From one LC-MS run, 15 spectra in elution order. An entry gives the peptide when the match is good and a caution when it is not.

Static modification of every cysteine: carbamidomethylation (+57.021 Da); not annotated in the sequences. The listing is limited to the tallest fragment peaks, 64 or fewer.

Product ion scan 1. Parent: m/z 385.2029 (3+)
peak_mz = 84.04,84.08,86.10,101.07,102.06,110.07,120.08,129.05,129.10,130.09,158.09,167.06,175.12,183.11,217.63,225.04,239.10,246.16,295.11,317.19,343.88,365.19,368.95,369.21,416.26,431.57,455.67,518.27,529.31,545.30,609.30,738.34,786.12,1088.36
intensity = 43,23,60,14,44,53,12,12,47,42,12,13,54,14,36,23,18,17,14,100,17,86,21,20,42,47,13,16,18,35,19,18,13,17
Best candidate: no peptide assigned

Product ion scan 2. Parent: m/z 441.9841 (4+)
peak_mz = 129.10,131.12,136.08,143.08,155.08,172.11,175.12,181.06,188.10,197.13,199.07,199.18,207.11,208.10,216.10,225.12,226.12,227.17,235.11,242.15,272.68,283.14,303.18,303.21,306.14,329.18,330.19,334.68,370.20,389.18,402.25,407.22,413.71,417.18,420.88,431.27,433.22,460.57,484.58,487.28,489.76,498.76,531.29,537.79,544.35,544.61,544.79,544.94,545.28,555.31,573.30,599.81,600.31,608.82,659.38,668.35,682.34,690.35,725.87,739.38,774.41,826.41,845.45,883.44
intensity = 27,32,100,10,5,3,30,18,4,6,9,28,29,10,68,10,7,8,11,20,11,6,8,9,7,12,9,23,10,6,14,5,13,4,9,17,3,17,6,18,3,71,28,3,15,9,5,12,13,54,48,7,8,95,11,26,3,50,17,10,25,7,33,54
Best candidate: AATGAGGPVSLTYRCKR
Chance of being right: 65%
Alternatives: other (35%)
Explained peaks: 175.12 y1 +R, 303.21 y2 +K, 143.08 b2 +AA, 226.12 b3-H2O, 283.14 b4-H2O, 136.08 imm Y
Likely interfering peptide: LQAAYAGDKADDIQKR (4+), giving 242.15 b2, 431.27 y3, 544.35 y4, 659.38 y5, 774.41 y6, 845.45 y7

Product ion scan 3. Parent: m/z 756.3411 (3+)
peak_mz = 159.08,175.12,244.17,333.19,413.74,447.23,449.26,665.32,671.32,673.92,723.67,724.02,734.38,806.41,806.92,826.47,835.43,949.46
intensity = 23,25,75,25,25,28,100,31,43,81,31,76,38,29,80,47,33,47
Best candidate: unknown

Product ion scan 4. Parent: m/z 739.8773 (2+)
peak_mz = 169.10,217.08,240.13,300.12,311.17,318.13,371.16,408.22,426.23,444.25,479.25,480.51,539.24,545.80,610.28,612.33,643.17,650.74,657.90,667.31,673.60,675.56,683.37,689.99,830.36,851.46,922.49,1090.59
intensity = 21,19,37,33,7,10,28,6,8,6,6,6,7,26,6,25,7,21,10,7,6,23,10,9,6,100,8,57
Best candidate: no peptide assigned

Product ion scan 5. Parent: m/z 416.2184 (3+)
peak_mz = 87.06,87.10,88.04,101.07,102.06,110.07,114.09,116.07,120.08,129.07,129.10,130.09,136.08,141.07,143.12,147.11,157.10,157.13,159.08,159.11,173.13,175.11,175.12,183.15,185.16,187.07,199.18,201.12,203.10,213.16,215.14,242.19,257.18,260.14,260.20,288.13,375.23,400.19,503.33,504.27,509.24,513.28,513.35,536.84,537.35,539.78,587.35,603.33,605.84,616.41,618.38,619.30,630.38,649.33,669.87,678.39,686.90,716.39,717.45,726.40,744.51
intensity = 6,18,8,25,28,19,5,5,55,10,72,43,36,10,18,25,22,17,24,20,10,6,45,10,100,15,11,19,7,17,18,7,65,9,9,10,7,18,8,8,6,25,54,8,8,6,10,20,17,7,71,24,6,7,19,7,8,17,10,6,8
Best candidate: TTTWEDPRLK
Chance of being right: 60%
Alternatives: other (40%)
Explained peaks: 147.11 y1 +K, 260.20 y2 +L, 513.35 y4 +PR, 257.18 y4++, 203.10 b2 +TT, 129.10 y1-H2O, 130.09 y1-NH3, 242.19 y2-H2O, 175.11 a2, 88.04 imm D, 102.06 imm E

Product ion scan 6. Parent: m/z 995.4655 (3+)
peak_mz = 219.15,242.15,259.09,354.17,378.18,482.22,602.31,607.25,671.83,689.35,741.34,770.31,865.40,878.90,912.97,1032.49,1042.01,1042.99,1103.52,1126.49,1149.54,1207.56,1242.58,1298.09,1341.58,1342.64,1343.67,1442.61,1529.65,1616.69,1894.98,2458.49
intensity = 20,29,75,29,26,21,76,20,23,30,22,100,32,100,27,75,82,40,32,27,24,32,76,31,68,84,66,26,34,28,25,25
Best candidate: no confident match

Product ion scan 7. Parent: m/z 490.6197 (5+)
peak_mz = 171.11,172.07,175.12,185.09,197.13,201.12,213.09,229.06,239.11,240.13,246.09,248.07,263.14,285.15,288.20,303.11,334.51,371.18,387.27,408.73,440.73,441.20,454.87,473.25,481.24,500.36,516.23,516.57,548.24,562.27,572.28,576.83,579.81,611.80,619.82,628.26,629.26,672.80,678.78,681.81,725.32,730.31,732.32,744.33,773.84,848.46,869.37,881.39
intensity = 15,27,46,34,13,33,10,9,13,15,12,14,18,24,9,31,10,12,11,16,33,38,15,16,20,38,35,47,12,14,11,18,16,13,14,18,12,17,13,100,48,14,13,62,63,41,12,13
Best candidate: THM(+15.99)HDLKDVTCDVHYENYR
Chance of being right: 90%
Explained peaks: 175.12 y1 +R, 744.33 y5, 881.39 y6 +H, 441.20 y6++, 548.24 y8++ +DV, 628.26 y9++ +C, 678.78 y10++ +T, 239.11 b2 +TH

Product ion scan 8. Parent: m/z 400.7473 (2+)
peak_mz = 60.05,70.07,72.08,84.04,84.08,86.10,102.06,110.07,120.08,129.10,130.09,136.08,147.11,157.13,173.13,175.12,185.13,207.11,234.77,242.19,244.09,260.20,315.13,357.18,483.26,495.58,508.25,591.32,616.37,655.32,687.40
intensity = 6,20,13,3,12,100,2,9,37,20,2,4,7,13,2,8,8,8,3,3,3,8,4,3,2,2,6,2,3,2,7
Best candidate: LAIQDLK
Chance of being right: 35%
Alternatives: LALLNEK (25%); IANELKL (15%); other (25%)
Explained peaks for the first candidate: 147.11 y1 +K, 260.20 y2 +L, 616.37 y5 +IQD, 687.40 y6 +A, 185.13 b2 +LA, 129.10 y1-H2O, 130.09 y1-NH3, 242.19 y2-H2O, 157.13 a2, 244.09 int(QD), 357.18 int(IQD), 84.04 imm Q-NH3, 84.08 imm K-NH3, 86.10 imm L/I

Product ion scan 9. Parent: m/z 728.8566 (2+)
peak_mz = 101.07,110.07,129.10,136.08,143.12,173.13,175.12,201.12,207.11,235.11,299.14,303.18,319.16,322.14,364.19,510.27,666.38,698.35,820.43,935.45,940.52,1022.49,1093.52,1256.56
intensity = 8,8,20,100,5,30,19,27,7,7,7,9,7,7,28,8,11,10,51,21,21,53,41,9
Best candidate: VTYDDVQVNFTR
Chance of being right: 35%
Alternatives: other (65%)
Explained peaks: 175.12 y1 +R, 1093.52 y9, 201.12 b2 +VT, 364.19 b3 +Y, 173.13 a2, 101.07 imm Q, 136.08 imm Y

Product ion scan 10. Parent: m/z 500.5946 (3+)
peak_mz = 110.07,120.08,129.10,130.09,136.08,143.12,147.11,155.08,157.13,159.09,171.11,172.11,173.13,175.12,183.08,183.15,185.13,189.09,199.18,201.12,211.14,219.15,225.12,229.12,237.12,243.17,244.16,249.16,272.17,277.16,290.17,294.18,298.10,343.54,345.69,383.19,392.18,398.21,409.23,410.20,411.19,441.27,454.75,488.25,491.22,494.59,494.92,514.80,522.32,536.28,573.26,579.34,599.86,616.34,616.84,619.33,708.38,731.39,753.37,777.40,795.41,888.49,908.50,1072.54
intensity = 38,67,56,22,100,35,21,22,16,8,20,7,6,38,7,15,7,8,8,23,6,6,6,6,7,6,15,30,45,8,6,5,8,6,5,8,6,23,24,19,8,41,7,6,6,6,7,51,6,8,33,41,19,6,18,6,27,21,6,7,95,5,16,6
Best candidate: QADLYISEGLHPR selected as M+1
Chance of being right: 90%
Explained peaks: 175.12 y1 +R, 272.17 y2 +P, 409.23 y3 +H, 522.32 y4 +L, 579.34 y5 +G, 290.17 y5++, 708.38 y6 +E, 795.41 y7 +S, 398.21 y7++, 908.50 y8 +I, 454.75 y8++, 536.28 y9++ +Y, 345.69 y6-H2O++, 777.40 y7-H2O, 183.08 b2-NH3, 298.10 b3-NH3, 410.20 b4-H2O, 411.19 b4-NH3, 573.26 b5-H2O, 1072.54 b10-H2O, 172.11 a2, 494.59 parent-NH3+++, 143.12 int(GL-CO), 171.11 int(GL), 173.13 int(IS-CO), 201.12 int(IS), 229.12 int(DL), 249.16 int(LY-CO), 277.16 int(LY), 110.07 imm H, 136.08 imm Y, 494.92 parent-NH3+++ iso1

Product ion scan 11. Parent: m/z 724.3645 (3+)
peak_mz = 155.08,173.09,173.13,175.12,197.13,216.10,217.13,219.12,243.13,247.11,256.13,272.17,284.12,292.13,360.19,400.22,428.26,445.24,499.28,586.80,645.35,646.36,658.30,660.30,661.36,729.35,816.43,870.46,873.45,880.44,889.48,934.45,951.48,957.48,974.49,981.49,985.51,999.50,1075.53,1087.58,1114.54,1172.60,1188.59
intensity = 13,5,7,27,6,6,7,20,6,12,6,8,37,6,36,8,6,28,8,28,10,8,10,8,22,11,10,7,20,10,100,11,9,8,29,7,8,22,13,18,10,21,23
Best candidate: ELVKAAEEEPGEPFEIVER
Chance of being right: 90%
Explained peaks: 175.12 y1 +R, 645.35 y5, 889.48 y7 +PF, 445.24 y7++, 1075.53 y9 +GE, 1172.60 y10 +P, 586.80 y10++, 243.13 b2 +EL, 870.46 b8, 999.50 b9 +E, 934.45 b17++, 499.28 y4-NH3, 981.49 b9-H2O, 155.08 int(PG), 284.12 int(EPG), 400.22 int(KAAE)

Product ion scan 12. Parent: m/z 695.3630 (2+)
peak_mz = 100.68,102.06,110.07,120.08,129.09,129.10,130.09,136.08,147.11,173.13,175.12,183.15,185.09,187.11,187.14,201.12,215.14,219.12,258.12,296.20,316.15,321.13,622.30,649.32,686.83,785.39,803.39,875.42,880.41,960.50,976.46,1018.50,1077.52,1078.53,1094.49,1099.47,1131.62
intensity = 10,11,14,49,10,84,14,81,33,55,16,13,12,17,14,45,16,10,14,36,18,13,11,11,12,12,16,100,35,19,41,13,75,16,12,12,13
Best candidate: none found

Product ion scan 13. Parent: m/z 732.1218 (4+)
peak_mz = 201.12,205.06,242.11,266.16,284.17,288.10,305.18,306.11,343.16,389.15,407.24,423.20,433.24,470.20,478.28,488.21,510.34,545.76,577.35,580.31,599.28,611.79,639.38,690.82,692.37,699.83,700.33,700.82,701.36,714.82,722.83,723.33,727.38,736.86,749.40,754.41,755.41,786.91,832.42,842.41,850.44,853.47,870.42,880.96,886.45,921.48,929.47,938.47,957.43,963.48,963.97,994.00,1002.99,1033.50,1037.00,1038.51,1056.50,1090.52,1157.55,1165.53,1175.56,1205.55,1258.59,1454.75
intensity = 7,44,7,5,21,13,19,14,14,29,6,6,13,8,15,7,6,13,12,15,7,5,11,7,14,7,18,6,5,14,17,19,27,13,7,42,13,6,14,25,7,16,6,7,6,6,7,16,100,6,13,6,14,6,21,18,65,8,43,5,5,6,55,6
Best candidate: unassigned

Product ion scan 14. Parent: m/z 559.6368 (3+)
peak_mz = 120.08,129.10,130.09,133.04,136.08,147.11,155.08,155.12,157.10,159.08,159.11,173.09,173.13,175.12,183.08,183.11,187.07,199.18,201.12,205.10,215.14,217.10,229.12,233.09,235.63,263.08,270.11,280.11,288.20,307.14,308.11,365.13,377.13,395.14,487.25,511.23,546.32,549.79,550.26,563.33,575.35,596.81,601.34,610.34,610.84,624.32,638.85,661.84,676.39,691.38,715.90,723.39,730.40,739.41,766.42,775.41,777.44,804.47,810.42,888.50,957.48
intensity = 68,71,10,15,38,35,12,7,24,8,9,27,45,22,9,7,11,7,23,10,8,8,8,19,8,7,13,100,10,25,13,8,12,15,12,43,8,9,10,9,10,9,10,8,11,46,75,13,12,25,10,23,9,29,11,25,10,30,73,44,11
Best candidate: EASLGEASKLQQFLR
Chance of being right: 95%
Explained peaks: 175.12 y1 +R, 288.20 y2 +L, 563.33 y4 +QF, 804.47 y6 +LQ, 610.34 y10++, 638.85 y11++ +G, 601.34 y10-H2O++, 730.40 y13-NH3++, 183.08 b2-H2O, 270.11 b3-H2O, 173.09 a2, 120.08 imm F, 610.84 y10++ iso1
Likely interfering peptide: CFSVLGFCK (2+), giving 147.11 y1, 307.14 y2, 308.11 b2, 395.14 b3, 511.23 y4, 624.32 y5, 723.39 y6, 810.42 y7, 957.48 y8

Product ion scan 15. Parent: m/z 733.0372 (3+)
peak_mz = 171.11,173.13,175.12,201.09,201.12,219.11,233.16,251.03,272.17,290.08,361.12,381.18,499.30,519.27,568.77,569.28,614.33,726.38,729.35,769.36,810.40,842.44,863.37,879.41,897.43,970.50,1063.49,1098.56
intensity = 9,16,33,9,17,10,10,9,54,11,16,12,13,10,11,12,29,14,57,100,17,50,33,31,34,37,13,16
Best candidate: LSRSGASSLWDPASPAPTSGPR
Chance of being right: 35%
Alternatives: DKEQDLLQAGELFMEFRK (5%); other (60%)
Explained peaks for the first candidate: 175.12 y1 +R, 272.17 y2 +P, 614.33 y6, 519.27 y11++, 726.38 y14++ +LWD, 201.12 b2 +LS, 729.35 b8-NH3, 842.44 b9-NH3, 173.13 a2

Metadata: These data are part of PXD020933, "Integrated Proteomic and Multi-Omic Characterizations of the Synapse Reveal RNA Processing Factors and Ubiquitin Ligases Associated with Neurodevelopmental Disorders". Species in the dataset: Homo sapiens and Mus musculus. PSD fractionation (sucrose/Triton/deoxycholate) or antibody immunoprecipitation from cortex lysate; SDS-PAGE, gel slices trypsin-digested, peptides extracted, stage-tip desalting; nanoLC (EASY-nLC1200) on Q Exactive Plus Orbitrap. The sample: material: fetal cortex; time: third trimester; extract: postsynaptic density fraction. Digestion protease: trypsin. MS2 fragmentation method: HCD.